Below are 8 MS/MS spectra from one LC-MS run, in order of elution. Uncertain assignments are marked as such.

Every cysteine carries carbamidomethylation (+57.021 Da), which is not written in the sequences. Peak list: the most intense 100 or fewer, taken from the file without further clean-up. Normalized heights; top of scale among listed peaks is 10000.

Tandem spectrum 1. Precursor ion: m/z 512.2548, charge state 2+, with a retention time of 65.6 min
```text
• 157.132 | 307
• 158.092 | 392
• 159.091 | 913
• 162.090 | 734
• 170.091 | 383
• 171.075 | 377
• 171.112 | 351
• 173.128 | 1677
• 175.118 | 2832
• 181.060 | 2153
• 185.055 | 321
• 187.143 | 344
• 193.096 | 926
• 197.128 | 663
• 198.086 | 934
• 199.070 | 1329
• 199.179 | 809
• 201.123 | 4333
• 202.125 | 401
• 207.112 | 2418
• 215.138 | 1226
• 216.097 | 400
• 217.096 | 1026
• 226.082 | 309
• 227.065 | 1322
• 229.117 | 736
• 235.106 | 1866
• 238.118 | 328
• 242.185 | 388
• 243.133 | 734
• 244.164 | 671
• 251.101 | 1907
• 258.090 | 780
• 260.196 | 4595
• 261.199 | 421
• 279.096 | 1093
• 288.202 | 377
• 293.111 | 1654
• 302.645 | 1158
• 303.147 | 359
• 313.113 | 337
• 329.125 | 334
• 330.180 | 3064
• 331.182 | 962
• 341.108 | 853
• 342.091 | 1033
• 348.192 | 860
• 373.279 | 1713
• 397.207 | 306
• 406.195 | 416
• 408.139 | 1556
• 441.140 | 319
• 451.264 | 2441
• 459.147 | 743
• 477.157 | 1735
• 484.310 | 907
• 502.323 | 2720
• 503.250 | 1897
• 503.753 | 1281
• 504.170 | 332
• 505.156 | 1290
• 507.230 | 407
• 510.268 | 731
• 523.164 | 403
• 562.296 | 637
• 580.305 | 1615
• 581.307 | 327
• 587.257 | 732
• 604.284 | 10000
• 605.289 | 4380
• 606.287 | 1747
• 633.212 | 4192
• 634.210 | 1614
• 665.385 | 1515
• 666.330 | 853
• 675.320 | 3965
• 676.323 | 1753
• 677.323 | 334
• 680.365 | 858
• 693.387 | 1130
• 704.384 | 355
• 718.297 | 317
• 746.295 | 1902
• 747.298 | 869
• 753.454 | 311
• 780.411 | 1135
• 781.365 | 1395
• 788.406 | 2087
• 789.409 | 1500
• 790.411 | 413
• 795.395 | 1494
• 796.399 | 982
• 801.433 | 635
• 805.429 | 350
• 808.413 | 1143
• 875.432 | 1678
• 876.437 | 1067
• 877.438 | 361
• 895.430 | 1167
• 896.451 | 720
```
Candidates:
* FSLAPCATR selected as M+1 [90%]
Bonds covered: 6 of 8
Neutral mass: 1022.495 Da (M+1 peak)
Fragment assignments: 158.09 = y1-NH3, 175.12 = y1, 207.11 = a2, 217.10 = b2-H2O, 235.11 = b2, 302.65 = y5^2, 303.15 = y5^2+i, 329.13 = internal APC, 330.18 = b3-H2O, 331.18 = b3-H2O+i, 348.19 = b3, 507.23 = y4, 587.26 = y5-NH3, 604.28 = y5, 605.29 = y5+i, 606.29 = y5+2i, 675.32 = y6, 676.32 = y6+i, 677.32 = y6+2i, 788.41 = y7, 789.41 = y7+i, 790.41 = y7+2i, 875.43 = y8, 876.44 = y8+i, 877.44 = y8+2i

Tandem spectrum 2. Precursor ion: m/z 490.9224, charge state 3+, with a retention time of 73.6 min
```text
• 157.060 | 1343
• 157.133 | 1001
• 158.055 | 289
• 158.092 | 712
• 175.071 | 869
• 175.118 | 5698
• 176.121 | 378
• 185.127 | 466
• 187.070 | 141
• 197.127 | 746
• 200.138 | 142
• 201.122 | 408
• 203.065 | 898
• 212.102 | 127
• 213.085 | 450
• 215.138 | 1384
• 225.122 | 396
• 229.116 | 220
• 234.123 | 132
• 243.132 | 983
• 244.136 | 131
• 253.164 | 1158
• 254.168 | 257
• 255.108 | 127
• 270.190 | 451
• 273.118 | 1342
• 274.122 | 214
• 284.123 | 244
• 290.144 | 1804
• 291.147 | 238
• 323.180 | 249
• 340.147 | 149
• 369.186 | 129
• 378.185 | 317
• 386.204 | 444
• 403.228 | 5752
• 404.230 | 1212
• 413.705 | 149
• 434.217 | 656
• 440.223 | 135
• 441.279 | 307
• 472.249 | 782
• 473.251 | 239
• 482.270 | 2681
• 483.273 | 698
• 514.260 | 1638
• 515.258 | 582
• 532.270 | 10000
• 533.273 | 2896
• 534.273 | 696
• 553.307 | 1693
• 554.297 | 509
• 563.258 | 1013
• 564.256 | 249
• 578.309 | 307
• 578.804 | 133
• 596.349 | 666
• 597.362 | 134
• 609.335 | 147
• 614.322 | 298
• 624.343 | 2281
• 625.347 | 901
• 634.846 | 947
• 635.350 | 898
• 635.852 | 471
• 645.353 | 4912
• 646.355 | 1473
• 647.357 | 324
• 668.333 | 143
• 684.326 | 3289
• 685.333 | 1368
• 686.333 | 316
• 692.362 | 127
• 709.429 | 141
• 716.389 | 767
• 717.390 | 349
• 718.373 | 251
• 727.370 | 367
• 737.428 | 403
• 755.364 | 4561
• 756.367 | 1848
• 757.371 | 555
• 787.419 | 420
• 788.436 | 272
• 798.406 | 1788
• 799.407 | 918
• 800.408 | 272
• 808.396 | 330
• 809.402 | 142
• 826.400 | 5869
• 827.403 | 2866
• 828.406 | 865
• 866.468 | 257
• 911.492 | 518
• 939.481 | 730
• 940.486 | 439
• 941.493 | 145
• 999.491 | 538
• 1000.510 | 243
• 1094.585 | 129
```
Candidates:
* SN[+0.9840]IRPDAALELDR [99%]
Bonds covered: 11 of 12
Neutral mass: 1469.745 Da
Fragment assignments: 157.13 = internal AL-CO, 158.09 = y1-NH3, 175.07 = a2, 175.12 = y1, 176.12 = y1+i, 185.13 = internal AL, 187.07 = internal DA, 201.12 = internal N[+0.9840]I-CO, 203.07 = b2, 213.09 = internal PD, 215.14 = internal LE-CO, 225.12 = internal LE-H2O, 229.12 = internal N[+0.9840]I, 243.13 = internal LE, 244.14 = internal LE+i, 270.19 = internal IR, 273.12 = y2-NH3, 274.12 = y2-NH3+i, 284.12 = internal PDA, 290.14 = y2, 291.15 = y2+i, 323.18 = y5^2, 369.19 = internal RPD, 378.19 = b7^2, 386.20 = y3-NH3, 403.23 = y3, 404.23 = y3+i, 413.71 = b8^2, 440.22 = internal RPDA, 472.25 = b4, 473.25 = b4+i, 482.27 = internal N[+0.9840]IRP, 483.27 = internal N[+0.9840]IRP+i, 514.26 = y4-H2O, 532.27 = y4, 533.27 = y4+i, 534.27 = y4+2i, 578.31 = y10^2, 634.85 = y11^2, 635.35 = y11^2+i, 635.85 = y11^2+2i, 645.35 = y5, 646.36 = y5+i, 647.36 = y5+2i, 684.33 = b6, 685.33 = b6+i, 686.33 = b6+2i, 692.36 = y12^2, 716.39 = y6, 717.39 = y6+i, 727.37 = a7, 755.36 = b7, 756.37 = b7+i, 757.37 = b7+2i, 787.42 = y7, 798.41 = a8, 799.41 = a8+i, 800.41 = a8+2i, 808.40 = b8-H2O, 809.40 = b8-H2O+i, 826.40 = b8, 827.40 = b8+i, 828.41 = b8+2i, 911.49 = a9, 939.48 = b9, 940.49 = b9+i, 941.49 = b9+2i

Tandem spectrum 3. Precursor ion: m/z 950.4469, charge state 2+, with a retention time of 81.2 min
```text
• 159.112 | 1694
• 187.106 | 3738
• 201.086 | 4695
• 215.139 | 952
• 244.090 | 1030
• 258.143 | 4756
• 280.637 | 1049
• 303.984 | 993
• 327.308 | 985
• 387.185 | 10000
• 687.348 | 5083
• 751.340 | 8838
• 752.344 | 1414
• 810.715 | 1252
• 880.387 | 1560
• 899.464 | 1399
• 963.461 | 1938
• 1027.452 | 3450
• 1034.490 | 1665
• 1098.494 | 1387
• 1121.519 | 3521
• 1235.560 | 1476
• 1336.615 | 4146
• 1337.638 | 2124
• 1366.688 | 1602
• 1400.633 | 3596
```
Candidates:
* SVAEITNSAFEPASM[+15.9949]MAK [45%]
* SVAEITNSAFEPASMM[+15.9949]AK [45%]
Same sequence; the site is what is uncertain.
Neutral mass: 1898.879 Da
Fragment assignments under the best match: 159.11 = a2, 187.11 = b2, 201.09 = internal AE, 215.14 = internal IT, 258.14 = b3, 387.19 = b4, 687.35 = y7-CH4SO, 751.34 = y7, 752.34 = y7+i, 880.39 = y8, 963.46 = y9-CH4SO, 1027.45 = y9, 1034.49 = y10-CH4SO, 1098.49 = y10, 1121.52 = y11-CH4SO, 1235.56 = y12-CH4SO, 1336.62 = y13-CH4SO

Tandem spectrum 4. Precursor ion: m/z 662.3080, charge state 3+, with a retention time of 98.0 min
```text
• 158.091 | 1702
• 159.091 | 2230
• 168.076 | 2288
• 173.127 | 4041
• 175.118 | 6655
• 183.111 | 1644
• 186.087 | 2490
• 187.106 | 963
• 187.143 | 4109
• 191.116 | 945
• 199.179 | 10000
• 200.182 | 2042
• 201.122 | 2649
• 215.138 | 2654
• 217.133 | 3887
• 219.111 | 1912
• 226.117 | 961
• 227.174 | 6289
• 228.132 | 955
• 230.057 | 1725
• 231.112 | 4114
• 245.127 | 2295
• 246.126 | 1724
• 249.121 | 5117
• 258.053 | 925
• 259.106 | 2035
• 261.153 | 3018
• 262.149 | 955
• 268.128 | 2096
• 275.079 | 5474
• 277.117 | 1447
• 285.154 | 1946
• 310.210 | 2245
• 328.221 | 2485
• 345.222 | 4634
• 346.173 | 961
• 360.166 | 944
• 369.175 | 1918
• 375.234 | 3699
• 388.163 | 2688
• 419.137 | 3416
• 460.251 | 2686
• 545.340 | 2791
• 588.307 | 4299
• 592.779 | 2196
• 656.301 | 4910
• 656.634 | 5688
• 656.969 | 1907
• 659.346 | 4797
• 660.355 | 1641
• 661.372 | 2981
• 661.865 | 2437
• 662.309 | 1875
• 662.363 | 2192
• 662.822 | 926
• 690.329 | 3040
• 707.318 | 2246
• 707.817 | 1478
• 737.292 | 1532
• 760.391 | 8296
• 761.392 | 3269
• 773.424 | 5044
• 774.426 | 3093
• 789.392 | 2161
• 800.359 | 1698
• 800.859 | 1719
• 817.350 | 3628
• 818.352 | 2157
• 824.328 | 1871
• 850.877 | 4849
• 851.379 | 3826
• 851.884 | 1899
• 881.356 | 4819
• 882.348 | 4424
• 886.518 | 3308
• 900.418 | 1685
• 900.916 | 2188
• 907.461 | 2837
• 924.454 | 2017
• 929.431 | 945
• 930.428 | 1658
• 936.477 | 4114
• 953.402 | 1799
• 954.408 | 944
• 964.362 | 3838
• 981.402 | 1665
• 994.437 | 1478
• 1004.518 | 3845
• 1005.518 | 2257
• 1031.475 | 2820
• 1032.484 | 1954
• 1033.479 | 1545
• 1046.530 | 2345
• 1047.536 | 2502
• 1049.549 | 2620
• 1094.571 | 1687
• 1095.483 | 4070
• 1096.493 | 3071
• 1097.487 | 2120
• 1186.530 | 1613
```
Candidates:
* QGVTWNDGTPFTAQDVAR with a sodium ion in place of a proton (+21.982 Da); the site is not settled [90%]
Neutral mass: 1983.902 Da
Fragment assignments: 158.09 = a2, 159.09 = W immonium, 168.08 = b2-H2O, 175.12 = y1, 186.09 = b2, 268.13 = b3-NH3, 285.15 = b3, 345.22 = y3, 346.17 = internal TPF, 369.18 = b4-NH3, 460.25 = y4, 588.31 = y5, 656.30 = parent-H2O^3, 656.63 = parent-H2O^3+i, 656.97 = parent-H2O^3+2i, 659.35 = y6, 660.36 = y6+i, 662.31 = parent^3, 707.32 = y13^2, 707.82 = y13^2+i, 760.39 = y7, 761.39 = y7+i, 800.36 = y14^2, 800.86 = y14^2+i, 850.88 = y15^2, 851.38 = y15^2+i, 851.88 = y15^2+2i, 900.42 = y16^2, 900.92 = y16^2+i, 907.46 = y8, 953.40 = a9, 954.41 = a9+i, 964.36 = b9-NH3, 981.40 = b9, 1004.52 = y9, 1005.52 = y9+i

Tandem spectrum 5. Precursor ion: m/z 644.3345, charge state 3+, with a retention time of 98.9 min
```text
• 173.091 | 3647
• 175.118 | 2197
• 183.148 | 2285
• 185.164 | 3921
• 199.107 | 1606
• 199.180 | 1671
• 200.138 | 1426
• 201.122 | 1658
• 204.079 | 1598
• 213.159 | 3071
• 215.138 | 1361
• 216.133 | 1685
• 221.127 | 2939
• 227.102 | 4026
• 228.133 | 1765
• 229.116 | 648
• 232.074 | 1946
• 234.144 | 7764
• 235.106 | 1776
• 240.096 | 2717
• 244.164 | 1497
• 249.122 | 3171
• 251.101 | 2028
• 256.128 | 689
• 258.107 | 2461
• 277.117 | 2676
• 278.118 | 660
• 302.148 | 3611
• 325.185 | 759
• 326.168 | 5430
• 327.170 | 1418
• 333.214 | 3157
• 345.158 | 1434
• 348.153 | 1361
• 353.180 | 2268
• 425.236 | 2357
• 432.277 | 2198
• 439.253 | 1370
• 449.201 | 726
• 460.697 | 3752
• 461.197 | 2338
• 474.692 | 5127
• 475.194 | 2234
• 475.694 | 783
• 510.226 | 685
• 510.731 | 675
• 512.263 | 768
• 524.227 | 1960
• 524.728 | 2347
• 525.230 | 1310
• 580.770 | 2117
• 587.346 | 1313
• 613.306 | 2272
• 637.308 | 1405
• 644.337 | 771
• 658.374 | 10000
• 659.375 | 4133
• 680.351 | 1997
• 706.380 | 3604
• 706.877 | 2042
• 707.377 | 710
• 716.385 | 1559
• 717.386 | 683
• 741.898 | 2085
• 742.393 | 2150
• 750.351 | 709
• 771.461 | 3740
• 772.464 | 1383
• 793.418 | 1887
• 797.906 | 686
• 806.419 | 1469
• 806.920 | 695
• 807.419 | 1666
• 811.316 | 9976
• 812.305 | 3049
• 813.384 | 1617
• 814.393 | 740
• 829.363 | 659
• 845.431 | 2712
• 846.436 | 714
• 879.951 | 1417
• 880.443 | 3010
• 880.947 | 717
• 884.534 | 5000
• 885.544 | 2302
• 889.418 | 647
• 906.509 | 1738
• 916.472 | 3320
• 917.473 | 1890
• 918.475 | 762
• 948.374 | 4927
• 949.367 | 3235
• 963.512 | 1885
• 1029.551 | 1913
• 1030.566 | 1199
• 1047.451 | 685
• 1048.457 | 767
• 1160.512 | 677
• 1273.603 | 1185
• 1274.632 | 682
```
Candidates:
* ATFEAPGDHVILPEVVSK and a sodium ion in place of a proton (+21.982 Da), position not fixed by the fragments [90%]
Neutral mass: 1929.982 Da
Fragment assignments: 173.09 = b2, 185.16 = internal VI-CO, 199.11 = internal PE-CO, 201.12 = internal EV-CO, 213.16 = internal VI, 216.13 = y2-H2O, 221.13 = internal TF-CO, 227.10 = internal PE, 229.12 = internal EV, 234.14 = y2, 249.12 = internal TF, 277.12 = internal FE, 278.12 = internal FE+i, 302.15 = b3-H2O, 326.17 = internal PEV, 327.17 = internal PEV+i, 333.21 = y3, 348.15 = internal FEA, 425.24 = internal PEVV, 432.28 = y4, 439.25 = internal LPEV, 449.20 = b4, 474.69 = b9^2, 475.19 = b9^2+i, 475.69 = b9^2+2i, 524.23 = b10^2, 524.73 = b10^2+i, 525.23 = b10^2+2i, 580.77 = b11^2, 637.31 = b12^2, 658.37 = y6, 659.38 = y6+i, 706.38 = y13^2, 706.88 = y13^2+i, 707.38 = y13^2+2i, 741.90 = y14^2, 742.39 = y14^2+i, 750.35 = b14^2, 771.46 = y7, 772.46 = y7+i, 797.91 = y15-NH3^2, 806.42 = y15^2, 806.92 = y15^2+i, 811.32 = b8, 879.95 = y16^2, 884.53 = y8, 885.54 = y8+i, 948.37 = b9, 1047.45 = b10, 1048.46 = b10+i, 1160.51 = b11, 1273.60 = b12

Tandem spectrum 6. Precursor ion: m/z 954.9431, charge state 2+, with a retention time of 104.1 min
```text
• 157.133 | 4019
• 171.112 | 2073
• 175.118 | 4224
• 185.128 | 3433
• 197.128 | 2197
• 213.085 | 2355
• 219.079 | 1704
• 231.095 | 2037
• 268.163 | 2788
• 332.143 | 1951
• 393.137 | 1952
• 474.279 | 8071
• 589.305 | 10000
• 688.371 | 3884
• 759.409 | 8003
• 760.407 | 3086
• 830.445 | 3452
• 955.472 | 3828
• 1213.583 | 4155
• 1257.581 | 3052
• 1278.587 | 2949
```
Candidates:
* ALTETDGNM[+15.9949]EAAVDWLR selected as M+1 [75%]
* ALTETDGN[+0.9840]M[+15.9949]EAAVDWLR [10%]
The 1 Da shift has two readings: isotope or deamidation.
Neutral mass: 1907.872 Da (M+1 peak)
Fragment assignments under the best match: 157.13 = a2, 171.11 = internal AV, 175.12 = y1, 185.13 = b2, 213.09 = internal TE-H2O, 231.10 = internal TE, 268.16 = b3-H2O, 332.14 = internal TET, 474.28 = y3, 589.31 = y4, 688.37 = y5, 759.41 = y6, 760.41 = y6+i, 830.45 = y7, 1213.58 = y11-CH4SO

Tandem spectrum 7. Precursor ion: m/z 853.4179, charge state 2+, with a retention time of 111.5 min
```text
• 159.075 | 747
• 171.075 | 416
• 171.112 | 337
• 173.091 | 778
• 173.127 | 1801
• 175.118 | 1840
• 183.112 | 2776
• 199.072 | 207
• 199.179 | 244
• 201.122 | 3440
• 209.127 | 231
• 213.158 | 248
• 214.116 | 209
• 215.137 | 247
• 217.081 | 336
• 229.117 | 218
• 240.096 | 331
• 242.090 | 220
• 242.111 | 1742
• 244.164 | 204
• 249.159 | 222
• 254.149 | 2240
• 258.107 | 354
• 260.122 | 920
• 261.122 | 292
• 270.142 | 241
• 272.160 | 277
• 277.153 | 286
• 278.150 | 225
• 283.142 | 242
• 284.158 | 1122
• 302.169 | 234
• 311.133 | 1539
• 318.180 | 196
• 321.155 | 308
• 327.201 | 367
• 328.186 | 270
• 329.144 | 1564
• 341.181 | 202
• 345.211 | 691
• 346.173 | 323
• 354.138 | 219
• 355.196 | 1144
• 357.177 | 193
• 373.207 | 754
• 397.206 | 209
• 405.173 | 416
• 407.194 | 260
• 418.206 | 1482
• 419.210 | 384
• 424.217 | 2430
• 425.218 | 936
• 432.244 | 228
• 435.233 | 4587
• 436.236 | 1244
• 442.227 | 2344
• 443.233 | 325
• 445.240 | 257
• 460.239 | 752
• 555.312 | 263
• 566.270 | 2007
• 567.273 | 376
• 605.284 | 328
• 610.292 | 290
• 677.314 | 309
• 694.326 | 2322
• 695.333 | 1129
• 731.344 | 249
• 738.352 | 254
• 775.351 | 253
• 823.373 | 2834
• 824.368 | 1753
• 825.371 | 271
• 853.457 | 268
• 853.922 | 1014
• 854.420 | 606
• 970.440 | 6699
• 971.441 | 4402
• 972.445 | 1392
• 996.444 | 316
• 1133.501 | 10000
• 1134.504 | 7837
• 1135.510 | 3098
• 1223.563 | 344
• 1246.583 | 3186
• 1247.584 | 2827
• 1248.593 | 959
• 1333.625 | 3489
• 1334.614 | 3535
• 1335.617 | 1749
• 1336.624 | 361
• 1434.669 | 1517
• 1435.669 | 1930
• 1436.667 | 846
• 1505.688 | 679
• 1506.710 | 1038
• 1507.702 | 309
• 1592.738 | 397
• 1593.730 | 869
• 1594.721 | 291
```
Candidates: not identified
Neutral mass: 1704.821 Da

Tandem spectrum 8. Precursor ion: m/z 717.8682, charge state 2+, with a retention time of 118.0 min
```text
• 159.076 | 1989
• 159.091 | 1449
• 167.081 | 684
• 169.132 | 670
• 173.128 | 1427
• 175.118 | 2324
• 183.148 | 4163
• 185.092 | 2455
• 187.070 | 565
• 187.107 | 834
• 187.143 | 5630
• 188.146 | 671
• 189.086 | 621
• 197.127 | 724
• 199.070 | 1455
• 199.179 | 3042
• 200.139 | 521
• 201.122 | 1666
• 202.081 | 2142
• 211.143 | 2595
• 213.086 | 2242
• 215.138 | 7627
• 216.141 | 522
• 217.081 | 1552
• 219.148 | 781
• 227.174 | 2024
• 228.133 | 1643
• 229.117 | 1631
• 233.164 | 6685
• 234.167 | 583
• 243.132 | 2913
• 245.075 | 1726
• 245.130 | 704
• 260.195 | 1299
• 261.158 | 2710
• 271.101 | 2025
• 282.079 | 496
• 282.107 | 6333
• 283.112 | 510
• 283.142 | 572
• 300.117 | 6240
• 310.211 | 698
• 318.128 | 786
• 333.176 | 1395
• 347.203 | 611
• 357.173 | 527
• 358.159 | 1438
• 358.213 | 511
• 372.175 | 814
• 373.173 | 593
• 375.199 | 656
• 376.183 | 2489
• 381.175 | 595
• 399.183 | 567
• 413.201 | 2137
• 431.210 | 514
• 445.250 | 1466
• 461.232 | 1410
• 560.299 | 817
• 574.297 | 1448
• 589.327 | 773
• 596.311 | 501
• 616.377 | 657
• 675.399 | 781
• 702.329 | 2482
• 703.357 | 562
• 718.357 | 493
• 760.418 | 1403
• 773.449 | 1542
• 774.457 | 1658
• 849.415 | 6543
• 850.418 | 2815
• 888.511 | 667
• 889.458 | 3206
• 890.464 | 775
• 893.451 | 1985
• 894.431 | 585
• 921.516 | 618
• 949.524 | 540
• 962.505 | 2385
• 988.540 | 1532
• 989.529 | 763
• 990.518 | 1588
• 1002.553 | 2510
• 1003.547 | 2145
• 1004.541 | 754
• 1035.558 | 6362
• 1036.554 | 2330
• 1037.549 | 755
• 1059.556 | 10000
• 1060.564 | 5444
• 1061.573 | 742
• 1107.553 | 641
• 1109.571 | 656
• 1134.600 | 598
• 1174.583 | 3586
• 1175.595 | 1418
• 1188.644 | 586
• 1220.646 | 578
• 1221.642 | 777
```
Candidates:
* DPSVDFAILETAR selected as M+1 [99%]
Bonds covered: 7 of 12
Neutral mass: 1433.722 Da (M+1 peak)
Fragment assignments: 175.12 = y1, 185.09 = a2, 213.09 = b2, 282.11 = b3-H2O, 283.11 = b3-H2O+i, 300.12 = b3, 347.20 = y3, 381.18 = b4-H2O, 399.18 = b4, 589.33 = y5, 773.45 = y7, 774.46 = y7+i, 1134.60 = y10, 1221.64 = y11

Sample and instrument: Digestion of the proteins employed trypsin. Acquired on Q Exactive.